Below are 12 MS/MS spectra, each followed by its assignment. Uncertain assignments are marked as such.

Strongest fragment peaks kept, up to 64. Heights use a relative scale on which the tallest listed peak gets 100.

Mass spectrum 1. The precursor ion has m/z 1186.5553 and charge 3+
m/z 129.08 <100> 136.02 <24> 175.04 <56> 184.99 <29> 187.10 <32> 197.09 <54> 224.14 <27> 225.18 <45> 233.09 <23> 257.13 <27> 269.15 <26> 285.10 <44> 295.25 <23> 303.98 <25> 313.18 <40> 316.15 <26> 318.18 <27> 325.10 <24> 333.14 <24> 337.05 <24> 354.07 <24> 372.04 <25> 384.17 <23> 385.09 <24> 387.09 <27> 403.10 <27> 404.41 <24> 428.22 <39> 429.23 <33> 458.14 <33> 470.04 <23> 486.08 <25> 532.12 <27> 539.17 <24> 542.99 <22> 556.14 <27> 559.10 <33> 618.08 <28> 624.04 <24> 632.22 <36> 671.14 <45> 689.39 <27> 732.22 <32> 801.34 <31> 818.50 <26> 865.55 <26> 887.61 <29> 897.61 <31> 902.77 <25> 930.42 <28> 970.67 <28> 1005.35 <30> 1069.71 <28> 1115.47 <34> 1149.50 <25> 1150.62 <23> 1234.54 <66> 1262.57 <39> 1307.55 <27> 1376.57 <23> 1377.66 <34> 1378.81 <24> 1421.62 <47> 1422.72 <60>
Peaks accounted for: no ion series assigned
Top candidate: unassigned

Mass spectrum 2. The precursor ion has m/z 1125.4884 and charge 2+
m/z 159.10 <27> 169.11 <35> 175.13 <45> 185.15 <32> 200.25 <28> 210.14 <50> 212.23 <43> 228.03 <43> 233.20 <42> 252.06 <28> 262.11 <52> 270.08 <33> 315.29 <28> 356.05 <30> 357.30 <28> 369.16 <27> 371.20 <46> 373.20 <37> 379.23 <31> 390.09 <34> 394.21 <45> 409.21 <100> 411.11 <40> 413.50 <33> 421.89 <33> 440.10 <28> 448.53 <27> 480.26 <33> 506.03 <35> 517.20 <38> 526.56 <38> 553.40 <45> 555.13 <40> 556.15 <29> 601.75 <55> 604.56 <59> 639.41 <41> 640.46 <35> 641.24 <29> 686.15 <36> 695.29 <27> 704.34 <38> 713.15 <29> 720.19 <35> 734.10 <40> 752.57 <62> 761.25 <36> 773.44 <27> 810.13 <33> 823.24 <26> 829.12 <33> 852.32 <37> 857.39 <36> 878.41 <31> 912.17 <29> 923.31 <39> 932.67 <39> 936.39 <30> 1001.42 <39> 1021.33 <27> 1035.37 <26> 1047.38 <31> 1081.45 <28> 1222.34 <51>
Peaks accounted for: no ion series assigned
Top candidate: no confident match

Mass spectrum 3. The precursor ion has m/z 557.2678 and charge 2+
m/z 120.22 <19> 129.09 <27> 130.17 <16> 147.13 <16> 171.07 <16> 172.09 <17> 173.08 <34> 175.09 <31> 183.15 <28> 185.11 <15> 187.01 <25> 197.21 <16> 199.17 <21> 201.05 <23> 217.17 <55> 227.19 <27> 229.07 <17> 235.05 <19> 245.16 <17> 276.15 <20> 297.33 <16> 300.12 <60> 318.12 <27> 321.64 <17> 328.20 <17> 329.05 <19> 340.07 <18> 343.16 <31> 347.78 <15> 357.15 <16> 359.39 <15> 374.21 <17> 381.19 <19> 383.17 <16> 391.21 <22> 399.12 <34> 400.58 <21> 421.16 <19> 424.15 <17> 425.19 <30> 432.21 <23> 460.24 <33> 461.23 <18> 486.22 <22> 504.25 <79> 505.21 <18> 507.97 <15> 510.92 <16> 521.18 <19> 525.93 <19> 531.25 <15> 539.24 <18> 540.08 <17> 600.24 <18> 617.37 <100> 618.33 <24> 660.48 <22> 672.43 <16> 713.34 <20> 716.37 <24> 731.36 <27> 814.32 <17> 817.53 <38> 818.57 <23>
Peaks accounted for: 617.37 y5 | 504.25 y4 | 300.12 b3-H3PO4 | 217.17 b2 | 399.12 b4-H3PO4 | 175.09 y1 | 716.37 y6 | 618.33 y5 iso1 | 391.21 y3 | 505.21 y4 iso1 | 374.21 y3-NH3
Top candidate: TDT(+79.97)VIILCR (50%); or T(+79.97)DTVIILCR (50%)
These differ only in where the modification sits.

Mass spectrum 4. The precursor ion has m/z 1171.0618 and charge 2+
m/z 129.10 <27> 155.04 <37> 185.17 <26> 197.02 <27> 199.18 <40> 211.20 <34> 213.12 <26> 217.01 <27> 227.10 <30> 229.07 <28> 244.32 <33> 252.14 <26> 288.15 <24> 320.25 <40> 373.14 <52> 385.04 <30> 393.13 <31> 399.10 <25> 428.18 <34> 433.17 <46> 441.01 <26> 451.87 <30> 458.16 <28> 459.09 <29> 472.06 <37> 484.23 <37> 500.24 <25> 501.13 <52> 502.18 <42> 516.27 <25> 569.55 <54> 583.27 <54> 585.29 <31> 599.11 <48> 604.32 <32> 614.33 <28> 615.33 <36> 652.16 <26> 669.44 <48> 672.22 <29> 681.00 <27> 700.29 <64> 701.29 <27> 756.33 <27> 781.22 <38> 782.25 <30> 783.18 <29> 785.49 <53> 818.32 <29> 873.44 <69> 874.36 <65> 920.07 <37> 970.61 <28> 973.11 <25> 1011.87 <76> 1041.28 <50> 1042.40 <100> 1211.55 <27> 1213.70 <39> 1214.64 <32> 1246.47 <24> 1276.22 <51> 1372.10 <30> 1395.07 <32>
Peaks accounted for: no ion series assigned
Top candidate: no peptide assigned

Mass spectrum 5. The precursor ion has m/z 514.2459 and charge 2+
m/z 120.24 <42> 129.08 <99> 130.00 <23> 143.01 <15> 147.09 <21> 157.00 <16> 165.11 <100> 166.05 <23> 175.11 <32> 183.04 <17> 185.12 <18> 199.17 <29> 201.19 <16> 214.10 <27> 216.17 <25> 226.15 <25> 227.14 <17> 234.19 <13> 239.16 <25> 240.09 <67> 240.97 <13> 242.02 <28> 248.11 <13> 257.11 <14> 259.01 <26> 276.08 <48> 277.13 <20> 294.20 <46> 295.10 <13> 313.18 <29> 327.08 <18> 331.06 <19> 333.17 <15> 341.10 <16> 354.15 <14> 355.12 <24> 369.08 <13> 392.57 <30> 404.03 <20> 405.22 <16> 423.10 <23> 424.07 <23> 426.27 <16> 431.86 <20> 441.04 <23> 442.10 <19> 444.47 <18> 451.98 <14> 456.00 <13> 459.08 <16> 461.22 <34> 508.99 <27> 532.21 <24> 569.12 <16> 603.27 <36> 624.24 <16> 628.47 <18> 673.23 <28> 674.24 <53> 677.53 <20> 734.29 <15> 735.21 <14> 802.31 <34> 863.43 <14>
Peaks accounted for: 129.08 y1-H2O | 276.08 y2 | 461.22 y5 | 313.18 b3 | 242.02 b2 | 214.10 a2 | 147.09 y1 | 404.03 y4 | 624.24 b6 | 734.29 b8-H2O | 333.17 y3
Top candidate: KLAS(+79.97)SGAGEK (75%); or KLASS(+79.97)GAGEK (10%); or FQQDSQKF (5%)

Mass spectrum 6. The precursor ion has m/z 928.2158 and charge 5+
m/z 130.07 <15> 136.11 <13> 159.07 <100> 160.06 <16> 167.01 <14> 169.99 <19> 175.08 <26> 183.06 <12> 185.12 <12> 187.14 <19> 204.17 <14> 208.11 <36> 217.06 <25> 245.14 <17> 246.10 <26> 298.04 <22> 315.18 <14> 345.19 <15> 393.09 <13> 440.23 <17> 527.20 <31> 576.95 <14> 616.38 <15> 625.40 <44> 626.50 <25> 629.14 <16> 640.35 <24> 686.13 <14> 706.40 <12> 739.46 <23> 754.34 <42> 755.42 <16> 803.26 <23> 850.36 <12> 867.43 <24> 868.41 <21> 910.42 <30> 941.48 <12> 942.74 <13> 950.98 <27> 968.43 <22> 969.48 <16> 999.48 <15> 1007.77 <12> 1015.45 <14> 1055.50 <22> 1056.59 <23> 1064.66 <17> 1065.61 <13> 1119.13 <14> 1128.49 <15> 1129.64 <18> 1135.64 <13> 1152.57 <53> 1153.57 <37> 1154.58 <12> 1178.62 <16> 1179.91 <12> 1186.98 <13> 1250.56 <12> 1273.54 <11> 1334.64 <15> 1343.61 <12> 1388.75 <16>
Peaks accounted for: no ion series assigned
Top candidate: none found

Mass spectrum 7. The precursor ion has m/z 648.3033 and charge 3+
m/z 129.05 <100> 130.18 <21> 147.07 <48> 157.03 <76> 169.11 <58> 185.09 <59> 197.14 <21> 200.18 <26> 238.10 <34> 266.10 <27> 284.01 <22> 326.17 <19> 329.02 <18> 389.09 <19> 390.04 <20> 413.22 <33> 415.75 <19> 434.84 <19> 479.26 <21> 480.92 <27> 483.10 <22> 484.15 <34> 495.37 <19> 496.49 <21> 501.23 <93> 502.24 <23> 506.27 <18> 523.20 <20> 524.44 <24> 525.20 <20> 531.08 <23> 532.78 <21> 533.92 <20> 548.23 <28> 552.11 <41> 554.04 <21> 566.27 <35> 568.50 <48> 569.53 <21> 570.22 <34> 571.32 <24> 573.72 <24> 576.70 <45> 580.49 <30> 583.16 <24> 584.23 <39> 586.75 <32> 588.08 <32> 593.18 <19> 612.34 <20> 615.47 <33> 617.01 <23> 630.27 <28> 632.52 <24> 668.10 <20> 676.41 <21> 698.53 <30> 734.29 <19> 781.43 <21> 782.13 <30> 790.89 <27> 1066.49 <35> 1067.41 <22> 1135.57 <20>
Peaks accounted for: 129.05 y1-H2O | 501.23 y5 | 157.03 a2 | 185.09 b2 | 147.07 y1 | 570.22 y6-H3PO4 | 484.15 b5 | 615.47 prec-H3PO4^3 | 413.22 b4 | 266.10 b3-H2O | 583.16 y11^2 | 502.24 y5 iso1 | 781.43 y15-H3PO4^2 | 554.04 y15^3 | 612.34 b6 | 390.04 b7^2 or b8-H3PO4^2
Top candidate: SPVEAKS(+79.97)PAEAKS(+79.97)PASVK (98%)

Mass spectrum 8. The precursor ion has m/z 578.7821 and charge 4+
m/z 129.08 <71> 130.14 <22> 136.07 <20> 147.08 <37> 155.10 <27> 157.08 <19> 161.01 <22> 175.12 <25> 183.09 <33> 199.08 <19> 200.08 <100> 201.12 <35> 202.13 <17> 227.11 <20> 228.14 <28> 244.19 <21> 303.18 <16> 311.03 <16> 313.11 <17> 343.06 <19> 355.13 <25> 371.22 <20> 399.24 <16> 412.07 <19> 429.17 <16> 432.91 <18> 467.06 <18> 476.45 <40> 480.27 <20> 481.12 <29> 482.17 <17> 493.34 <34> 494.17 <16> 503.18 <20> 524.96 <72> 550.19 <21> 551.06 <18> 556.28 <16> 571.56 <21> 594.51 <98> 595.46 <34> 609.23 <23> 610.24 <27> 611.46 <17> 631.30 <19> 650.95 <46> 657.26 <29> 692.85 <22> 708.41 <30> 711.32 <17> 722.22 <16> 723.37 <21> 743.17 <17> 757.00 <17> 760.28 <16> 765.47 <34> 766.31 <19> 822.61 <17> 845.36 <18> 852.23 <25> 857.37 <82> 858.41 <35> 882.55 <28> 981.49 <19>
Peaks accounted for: 200.08 a2 | 594.51 y10^2 | 857.37 y7 | 129.08 y1-H2O | 650.95 y11^2 | 147.08 y1 | 858.41 y7 iso1 | 493.34 y8^2 | 765.47 y13^2 | 708.41 y12^2 | 228.14 b2 | 503.18 y4 or b5 | 371.22 y3-NH3 | 631.30 y5 | 399.24 b4-NH3 | 760.28 y6
Top candidate: NLTSSS(+79.97)LNDISDKPEKDQLK (30%); or NLTSS(+79.97)SLNDISDKPEKDQLK (25%); or NLT(+79.97)SSSLNDISDKPEKDQLK (25%); or NLTS(+79.97)SSLNDISDKPEKDQLK (20%)
These differ only in where the modification sits.

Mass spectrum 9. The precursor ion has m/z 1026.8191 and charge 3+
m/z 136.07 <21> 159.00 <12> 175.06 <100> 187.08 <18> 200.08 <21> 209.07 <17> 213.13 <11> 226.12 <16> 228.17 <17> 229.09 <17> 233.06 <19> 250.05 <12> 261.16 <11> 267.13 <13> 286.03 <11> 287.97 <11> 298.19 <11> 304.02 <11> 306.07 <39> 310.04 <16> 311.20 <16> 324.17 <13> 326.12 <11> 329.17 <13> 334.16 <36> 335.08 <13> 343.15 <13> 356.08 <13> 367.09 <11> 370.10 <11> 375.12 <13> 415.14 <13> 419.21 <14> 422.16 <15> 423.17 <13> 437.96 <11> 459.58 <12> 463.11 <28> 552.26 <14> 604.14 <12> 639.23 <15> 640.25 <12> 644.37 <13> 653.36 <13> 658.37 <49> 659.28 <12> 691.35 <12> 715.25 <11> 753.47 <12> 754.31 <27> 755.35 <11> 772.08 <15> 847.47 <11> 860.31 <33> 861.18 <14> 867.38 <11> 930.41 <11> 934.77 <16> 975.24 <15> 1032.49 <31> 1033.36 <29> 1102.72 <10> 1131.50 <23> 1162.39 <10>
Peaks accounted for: no ion series assigned
Top candidate: no confident match

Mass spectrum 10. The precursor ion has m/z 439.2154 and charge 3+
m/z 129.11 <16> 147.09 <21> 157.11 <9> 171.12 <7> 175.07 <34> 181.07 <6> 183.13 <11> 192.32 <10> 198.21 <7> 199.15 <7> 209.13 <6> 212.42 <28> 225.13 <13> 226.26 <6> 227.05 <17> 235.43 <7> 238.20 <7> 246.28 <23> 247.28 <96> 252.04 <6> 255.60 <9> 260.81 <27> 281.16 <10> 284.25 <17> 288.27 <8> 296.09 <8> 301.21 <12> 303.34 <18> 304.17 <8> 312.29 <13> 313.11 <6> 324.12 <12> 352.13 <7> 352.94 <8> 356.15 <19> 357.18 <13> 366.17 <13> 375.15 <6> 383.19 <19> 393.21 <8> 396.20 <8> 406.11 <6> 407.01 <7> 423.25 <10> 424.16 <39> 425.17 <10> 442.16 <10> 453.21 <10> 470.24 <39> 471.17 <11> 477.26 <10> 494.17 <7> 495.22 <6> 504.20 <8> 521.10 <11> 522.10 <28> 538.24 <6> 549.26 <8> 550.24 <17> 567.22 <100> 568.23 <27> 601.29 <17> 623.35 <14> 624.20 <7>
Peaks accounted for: 567.22 y5 | 470.24 y4 | 424.16 b7^2 | 175.07 y1 | 522.10 b4-NH3 or b10-H3PO4^2 | 568.23 y5 iso1 | 383.19 y3 | 284.25 y5^2 | 366.17 y3-NH3 or b6-H2O^2 | 471.17 y4 iso1 | 453.21 y4-NH3 | 157.11 y1-H2O | 538.24 b5-H3PO4
Top candidate: QSRS(+79.97)PLPSHAR (65%); or QS(+79.97)RSPLPSHAR (30%)
These differ only in where the modification sits.

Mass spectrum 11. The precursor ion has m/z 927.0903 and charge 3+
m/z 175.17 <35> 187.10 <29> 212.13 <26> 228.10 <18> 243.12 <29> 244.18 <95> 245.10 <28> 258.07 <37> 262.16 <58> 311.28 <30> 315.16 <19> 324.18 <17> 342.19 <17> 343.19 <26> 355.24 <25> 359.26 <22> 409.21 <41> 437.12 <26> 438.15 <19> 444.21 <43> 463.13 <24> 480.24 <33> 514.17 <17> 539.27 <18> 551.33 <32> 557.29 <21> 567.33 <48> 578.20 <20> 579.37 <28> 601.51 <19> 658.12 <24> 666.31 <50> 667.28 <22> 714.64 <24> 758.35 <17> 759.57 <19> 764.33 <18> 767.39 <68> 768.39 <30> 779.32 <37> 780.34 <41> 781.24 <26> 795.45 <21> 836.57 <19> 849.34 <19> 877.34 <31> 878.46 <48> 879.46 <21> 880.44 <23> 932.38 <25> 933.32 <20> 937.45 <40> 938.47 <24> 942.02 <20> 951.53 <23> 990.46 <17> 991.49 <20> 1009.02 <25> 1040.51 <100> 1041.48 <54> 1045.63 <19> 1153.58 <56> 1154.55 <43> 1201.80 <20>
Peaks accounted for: 1040.51 y10 | 244.18 y2-H2O | 767.39 y7 | 262.16 y2 | 1153.58 y11 | 1041.48 y10 iso1 | 666.31 y6 | 1154.55 y11 iso1 | 444.21 b4 | 409.21 y3 | 937.45 y9 | 779.32 y20^3 | 175.17 y1 | 480.24 y4 | 768.39 y7 iso1 | 187.10 b2 | 579.37 y5 | 938.47 y9 iso1 | 880.44 y8 | 667.28 y6 iso1 | 557.29 b5 | 315.16 b3 | 539.27 b5-H2O
Top candidate: ADQELLM(+15.99)YS(+79.97)HDNIICGITSVAFSR (75%); or ADQELLM(+15.99)Y(+79.97)SHDNIICGITSVAFSR (25%)
These differ only in where the modification sits.

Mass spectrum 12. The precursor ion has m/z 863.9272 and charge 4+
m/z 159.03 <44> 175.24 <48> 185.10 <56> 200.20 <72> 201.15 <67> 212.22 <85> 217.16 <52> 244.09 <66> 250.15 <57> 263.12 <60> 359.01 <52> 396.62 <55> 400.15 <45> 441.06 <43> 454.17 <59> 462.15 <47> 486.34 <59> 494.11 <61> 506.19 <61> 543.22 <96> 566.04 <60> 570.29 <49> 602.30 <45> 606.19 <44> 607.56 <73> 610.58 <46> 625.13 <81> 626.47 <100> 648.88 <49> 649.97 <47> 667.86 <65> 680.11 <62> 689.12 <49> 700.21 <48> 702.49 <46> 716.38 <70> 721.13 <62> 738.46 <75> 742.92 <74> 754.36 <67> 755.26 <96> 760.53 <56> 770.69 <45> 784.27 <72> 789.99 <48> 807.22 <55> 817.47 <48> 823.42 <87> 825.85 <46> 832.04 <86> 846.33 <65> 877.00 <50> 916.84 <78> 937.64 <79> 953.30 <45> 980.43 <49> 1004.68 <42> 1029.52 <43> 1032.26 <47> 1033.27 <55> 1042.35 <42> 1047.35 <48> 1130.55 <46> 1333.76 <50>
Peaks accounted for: no ion series assigned
Top candidate: no reliable match

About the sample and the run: Sample: Rattus norvegicus. Instrument of acquisition: Orbitrap Fusion Lumos. Low-resolution MS/MS; allow 0.5 m/z on fragment masses.